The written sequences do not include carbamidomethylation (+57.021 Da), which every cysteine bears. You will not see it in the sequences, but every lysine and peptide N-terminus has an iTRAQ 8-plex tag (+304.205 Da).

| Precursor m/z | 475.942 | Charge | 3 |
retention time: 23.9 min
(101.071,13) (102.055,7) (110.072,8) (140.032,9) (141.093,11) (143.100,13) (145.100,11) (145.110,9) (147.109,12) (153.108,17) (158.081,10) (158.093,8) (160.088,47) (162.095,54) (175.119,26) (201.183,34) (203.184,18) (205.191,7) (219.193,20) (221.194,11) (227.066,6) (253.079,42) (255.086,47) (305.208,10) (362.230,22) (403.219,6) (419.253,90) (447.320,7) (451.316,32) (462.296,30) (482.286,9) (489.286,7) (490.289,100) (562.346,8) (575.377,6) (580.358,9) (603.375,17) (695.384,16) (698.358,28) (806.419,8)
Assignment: NALQDEK 99%
Modified residues: only the fixed ones
Backbone bonds with an ion: 6 of 6
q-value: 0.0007
Protein match: Myosin-11 (MYH11, P35749)
Location: 1725-1731
Organism: Homo sapiens
Precursor neutral mass: 1424.804 Da
Residues the ladder does not order: none
Fragment assignments:
(101.071,13)(Imm-Q) (102.055,7)(Imm-E) (110.072,8)(unknown) (140.032,9)(unknown) (141.093,11)(unknown) (143.100,13)(unknown) (145.100,11)(unknown) (145.110,9)(unknown) (147.109,12)(unknown) (153.108,17)(unknown) (158.081,10)(unknown) (158.093,8)(unknown) (160.088,47)(unknown) (162.095,54)(unknown) (175.119,26)(unknown) (201.183,34)(unknown) (203.184,18)(unknown) (205.191,7)(unknown) (219.193,20)(unknown) (221.194,11)(unknown) (227.066,6)(unknown) (253.079,42)(unknown) (255.086,47)(unknown) (305.208,10)(unknown) (362.230,22)(unknown) (403.219,6)(y4-H2O 2+) (419.253,90)(b1) (447.320,7)(unknown) (451.316,32)(y1) (462.296,30)(a2) (482.286,9)(unknown) (489.286,7)(unknown) (490.289,100)(b2) (562.346,8)(y2-H2O) (575.377,6)(a3) (580.358,9)(y2) (603.375,17)(b3) (695.384,16)(y3) (698.358,28)(unknown) (806.419,8)(y4-NH3)

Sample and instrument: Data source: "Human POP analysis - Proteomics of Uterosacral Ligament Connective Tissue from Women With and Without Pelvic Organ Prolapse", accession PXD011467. The sample originates from Homo sapiens. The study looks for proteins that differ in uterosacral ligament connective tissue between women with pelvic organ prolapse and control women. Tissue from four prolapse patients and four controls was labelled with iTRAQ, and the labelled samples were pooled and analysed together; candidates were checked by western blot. The sample: material: uterosacral ligament connective tissue. Peptides were generated by digestion with trypsin. Instrument for these spectra: Q Exactive.